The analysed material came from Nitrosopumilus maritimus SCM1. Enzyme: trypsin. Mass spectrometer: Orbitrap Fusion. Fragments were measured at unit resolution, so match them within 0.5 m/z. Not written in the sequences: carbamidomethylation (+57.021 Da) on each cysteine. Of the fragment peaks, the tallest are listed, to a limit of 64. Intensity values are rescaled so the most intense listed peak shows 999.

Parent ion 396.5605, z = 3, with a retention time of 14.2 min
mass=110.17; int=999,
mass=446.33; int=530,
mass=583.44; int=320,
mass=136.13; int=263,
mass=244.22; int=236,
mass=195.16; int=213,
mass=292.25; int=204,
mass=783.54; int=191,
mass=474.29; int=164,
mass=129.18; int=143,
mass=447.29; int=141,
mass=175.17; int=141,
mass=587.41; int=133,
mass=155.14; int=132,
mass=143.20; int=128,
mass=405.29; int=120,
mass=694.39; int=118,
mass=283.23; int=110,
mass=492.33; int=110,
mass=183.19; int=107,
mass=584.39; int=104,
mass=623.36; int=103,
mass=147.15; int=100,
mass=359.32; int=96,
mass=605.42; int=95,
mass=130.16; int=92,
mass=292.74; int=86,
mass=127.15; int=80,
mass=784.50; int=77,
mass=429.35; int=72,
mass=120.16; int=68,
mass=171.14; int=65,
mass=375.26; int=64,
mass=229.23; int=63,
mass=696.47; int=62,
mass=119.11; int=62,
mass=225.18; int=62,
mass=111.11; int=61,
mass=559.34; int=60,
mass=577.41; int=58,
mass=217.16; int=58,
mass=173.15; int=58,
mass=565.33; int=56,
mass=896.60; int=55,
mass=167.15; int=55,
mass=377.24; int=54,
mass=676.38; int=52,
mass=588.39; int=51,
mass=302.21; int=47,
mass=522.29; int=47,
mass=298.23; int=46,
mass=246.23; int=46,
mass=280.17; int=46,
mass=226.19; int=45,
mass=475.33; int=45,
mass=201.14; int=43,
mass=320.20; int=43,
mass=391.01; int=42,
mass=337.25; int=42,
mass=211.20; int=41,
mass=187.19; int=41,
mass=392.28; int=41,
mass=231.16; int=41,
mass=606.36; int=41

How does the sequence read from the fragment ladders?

From precursor m/z 396.5605 and charge 3+, the neutral mass comes to 1186.660 Da.

y series from the C-terminal end, starting value H2O + H+ (19.018):
y1 175.17: +156.15 = R
y2 246.23: +71.06 = A
y3 359.32: +113.09 = L/I
y4 446.33: +87.01 = S
y5 583.44: +137.11 = H
y6 696.47: +113.03 = L/I
y7 783.54: +87.07 = S
y8 896.60: +113.06 = L/I
Gap between the last y ion and the whole peptide (MH+): 291.07 = tentatively C(+57.02) + M, or K/Q + Y, order unknown

Beginning at a proton (1.007), read the b ions from the N-terminus:
b2 195.16: +194.15 = tentatively G + H, or P + P, order unknown
b4 405.29: +210.13 = tentatively L/I + P, order unknown
b5 492.33: +87.04 = S
b6 605.42: +113.09 = L/I

b 195.16 plus y 896.60 differs from the neutral mass plus two protons by 96.91 = P

That gives <gap 194.15>PLSLHSLAR; these steps do not settle the rest. Any L could be I.

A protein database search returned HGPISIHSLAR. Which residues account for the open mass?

194.15: HG, 194.080 by calculation
Total: 1186.657 Da calculated, 1186.660 Da from the precursor.

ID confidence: 99%
Matched peaks:
ion	m/z
y1	175.17
y2	246.23
y3	359.32
y4	446.33
y5	583.44
y6	696.47
y7	783.54
y7²⁺	392.28
y8	896.60
b2	195.16
b4	405.29
b5	492.33
b6	605.42
y2-NH3	229.23
y4-NH3	429.35
y5-H2O²⁺	283.23
b5-H2O	474.29
b6-H2O	587.41
a2	167.15
b3 or y5²⁺	292.25
immonium H	110.17
y4 isotope	447.29
b5-H2O isotope	475.33
y5 isotope	584.39
b6-H2O isotope	588.39
b6 isotope	606.36
y7 isotope	784.50